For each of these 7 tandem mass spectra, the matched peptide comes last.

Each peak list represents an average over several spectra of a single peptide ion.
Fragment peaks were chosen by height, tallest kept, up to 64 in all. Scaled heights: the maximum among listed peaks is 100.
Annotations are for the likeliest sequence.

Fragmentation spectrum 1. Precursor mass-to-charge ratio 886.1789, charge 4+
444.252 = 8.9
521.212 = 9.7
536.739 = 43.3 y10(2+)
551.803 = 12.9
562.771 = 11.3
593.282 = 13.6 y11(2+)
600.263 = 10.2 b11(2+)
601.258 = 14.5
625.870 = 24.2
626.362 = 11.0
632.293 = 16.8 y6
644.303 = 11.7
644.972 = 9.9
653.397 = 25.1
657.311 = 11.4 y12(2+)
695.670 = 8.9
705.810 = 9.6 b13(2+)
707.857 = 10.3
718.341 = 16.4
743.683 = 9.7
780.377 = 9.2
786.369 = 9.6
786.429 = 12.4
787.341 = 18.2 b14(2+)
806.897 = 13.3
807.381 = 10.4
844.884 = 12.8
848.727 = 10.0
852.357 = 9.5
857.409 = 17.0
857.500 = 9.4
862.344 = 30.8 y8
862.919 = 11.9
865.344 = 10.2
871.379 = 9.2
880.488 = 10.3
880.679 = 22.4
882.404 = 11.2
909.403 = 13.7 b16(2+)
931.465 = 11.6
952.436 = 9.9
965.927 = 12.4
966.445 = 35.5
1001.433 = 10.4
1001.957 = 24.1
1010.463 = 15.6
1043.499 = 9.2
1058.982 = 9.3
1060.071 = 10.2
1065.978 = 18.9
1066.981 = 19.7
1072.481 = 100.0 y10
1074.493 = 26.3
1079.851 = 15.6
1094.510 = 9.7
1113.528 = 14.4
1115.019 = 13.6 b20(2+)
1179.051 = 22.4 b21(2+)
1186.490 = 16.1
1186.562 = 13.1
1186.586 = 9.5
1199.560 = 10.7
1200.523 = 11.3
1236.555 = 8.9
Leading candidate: MILGTHTSDNEPNYLMLAQVQLPLDDAEADAR 90%
Modifications: none
Share of listed intensity explained: 30%

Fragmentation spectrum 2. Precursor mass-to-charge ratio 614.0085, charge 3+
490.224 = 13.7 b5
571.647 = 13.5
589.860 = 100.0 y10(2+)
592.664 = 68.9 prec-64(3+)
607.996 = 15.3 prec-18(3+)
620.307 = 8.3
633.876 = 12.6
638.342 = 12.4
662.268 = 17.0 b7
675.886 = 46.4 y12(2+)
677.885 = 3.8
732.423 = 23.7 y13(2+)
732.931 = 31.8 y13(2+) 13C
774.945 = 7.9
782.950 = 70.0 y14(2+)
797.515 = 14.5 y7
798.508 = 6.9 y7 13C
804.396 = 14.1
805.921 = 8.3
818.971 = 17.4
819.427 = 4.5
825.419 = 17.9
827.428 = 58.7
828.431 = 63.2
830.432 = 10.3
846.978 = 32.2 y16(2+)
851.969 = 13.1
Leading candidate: M(+15.99)GATLGDPQRPLLLSVR 90%
Modifications: oxidation on M1
Share of listed intensity explained: 62%

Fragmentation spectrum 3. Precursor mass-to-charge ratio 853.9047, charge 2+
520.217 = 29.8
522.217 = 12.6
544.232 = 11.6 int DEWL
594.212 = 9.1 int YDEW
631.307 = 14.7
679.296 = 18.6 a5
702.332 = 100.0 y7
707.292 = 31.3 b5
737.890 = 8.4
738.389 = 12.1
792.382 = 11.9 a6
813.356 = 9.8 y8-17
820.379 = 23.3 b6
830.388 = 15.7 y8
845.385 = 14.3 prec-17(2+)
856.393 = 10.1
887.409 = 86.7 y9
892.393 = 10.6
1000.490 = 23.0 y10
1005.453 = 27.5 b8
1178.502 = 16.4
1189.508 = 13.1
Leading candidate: LYDEWLGQPGSENAK 90%
Modifications: none
Share of listed intensity explained: 75%

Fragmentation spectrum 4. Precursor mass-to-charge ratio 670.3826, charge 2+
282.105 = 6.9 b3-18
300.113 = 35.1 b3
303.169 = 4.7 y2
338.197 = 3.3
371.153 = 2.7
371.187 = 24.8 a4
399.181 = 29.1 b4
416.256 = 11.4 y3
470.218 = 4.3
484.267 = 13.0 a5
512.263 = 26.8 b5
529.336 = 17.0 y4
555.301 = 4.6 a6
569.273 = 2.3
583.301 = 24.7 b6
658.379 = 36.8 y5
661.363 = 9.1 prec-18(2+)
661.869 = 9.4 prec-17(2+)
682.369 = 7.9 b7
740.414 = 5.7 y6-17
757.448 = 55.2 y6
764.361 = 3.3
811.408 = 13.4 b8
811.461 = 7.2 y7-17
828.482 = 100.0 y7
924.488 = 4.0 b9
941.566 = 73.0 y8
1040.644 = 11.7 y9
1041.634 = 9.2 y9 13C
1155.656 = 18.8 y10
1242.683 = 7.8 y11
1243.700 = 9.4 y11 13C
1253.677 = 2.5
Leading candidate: PSDVLAVELLQR 99%
Modifications: none
Share of listed intensity explained: 97%

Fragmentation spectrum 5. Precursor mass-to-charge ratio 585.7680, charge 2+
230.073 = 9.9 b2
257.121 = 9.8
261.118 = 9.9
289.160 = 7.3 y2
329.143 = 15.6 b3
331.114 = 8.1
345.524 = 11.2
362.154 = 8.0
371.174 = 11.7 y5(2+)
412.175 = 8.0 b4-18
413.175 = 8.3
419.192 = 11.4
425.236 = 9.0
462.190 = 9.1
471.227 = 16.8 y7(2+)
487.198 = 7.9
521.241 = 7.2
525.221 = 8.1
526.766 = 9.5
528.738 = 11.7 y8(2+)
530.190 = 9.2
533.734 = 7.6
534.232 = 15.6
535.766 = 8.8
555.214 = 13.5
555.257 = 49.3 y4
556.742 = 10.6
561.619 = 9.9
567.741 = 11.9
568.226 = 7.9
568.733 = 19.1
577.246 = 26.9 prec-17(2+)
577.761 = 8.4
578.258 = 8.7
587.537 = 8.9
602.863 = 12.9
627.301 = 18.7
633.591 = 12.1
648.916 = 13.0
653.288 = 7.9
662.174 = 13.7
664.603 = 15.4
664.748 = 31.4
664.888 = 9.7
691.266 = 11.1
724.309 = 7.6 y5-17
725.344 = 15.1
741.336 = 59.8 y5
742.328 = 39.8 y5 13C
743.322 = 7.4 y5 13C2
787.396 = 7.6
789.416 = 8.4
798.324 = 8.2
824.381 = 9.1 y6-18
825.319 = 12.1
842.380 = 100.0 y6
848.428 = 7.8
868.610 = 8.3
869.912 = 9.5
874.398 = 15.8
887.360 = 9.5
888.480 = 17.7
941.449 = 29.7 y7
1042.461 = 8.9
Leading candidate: NDVTWHENR 99%
Modifications: none
Share of listed intensity explained: 44%

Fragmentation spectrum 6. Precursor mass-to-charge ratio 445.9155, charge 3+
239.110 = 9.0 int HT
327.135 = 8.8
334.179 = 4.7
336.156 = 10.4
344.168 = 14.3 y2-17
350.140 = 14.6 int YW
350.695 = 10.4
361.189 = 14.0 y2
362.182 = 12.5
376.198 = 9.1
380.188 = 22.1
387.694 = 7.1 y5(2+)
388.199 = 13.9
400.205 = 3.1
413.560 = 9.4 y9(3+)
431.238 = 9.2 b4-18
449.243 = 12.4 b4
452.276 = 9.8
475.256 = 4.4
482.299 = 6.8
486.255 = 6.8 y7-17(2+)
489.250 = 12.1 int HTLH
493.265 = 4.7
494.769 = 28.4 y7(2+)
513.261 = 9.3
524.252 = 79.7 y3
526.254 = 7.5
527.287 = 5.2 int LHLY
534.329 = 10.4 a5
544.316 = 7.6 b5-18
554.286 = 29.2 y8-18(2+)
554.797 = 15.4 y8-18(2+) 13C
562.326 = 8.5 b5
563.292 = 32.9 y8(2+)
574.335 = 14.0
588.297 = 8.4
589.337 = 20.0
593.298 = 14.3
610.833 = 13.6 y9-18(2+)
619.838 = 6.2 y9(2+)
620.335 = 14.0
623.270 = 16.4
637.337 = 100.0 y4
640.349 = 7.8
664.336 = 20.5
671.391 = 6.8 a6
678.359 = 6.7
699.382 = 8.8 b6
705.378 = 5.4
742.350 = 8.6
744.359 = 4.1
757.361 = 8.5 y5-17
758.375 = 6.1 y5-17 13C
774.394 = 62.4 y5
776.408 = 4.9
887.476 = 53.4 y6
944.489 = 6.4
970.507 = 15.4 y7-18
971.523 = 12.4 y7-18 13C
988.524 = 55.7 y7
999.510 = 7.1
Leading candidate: PLHTLHLYWR 99%
Modifications: none
Share of listed intensity explained: 70%

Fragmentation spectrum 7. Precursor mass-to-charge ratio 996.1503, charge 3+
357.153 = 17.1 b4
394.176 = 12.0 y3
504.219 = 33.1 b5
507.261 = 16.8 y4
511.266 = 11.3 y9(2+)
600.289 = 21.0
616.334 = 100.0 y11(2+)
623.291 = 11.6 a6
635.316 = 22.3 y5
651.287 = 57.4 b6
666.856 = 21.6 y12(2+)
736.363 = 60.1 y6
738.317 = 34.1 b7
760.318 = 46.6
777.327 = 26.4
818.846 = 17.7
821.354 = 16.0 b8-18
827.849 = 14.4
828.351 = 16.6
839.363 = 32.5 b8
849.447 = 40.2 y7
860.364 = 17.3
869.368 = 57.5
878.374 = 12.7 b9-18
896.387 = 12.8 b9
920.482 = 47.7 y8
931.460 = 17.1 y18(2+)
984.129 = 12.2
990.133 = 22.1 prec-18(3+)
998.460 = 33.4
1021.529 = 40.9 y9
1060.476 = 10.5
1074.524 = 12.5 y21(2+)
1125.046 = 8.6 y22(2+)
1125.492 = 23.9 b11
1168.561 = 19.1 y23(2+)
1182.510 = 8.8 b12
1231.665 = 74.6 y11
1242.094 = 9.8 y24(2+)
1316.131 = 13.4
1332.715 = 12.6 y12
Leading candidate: PAGMFFSTGTQGGGQETTPLTAITQLTHH 99%
Modifications: none
Share of listed intensity explained: 74%

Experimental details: Sample: Zea mays. Fragmentation | CID.